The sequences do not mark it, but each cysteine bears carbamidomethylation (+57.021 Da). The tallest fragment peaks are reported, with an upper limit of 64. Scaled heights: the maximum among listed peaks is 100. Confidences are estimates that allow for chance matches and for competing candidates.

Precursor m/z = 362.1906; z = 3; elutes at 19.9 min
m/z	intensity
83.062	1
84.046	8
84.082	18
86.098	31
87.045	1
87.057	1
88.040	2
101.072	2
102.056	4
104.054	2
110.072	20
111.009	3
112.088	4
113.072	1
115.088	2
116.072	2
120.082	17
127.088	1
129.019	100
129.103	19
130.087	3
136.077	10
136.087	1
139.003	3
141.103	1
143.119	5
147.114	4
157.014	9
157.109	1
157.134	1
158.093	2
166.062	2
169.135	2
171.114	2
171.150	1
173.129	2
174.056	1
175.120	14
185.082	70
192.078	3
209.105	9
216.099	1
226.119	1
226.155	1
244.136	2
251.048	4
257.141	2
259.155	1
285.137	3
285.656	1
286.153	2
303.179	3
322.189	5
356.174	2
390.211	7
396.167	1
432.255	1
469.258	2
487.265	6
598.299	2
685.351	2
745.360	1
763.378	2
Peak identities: 175.120 y1 | 303.179 y2 | 390.211 y3 | 487.265 y4 | 244.136 y4^2+ | 763.378 y6 | 322.189 b3 | 469.258 b4 | 598.299 b5 | 157.109 y1-H2O | 158.093 y1-NH3 | 286.153 y2-NH3 | 745.360 y6-H2O | 157.134 a2 | 356.174 internal AHF | 84.046 imm E-H2O | 86.098 imm L/I | 101.072 imm Q | 102.056 imm E | 110.072 imm H | 112.088 imm R-NH3 | 120.082 imm F
Proposed peptide: LAHFEPSQR
Est. probability: 0.99
Chemical formula: C48H73N15O14 | Monoisotopic mass: 1083.5461 Da | Explained intensity: 32% | Backbone bonds with an ion: 6 of 8 | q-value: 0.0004 | Neutral mass: 1083.550 Da | Order not shown by the fragments: L1-H3

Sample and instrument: The sample derives from Mus musculus. Conditions of this sample: strain: C57BL/6; material: testis extract; genotype: Mael knockout; time: 3 months of age; treatment: anti-ORF1p immunoprecipitation; rnase treatment: none. Protease for the digest: trypsin. The fragmentation method was HCD, and the measurements were made on Q Exactive.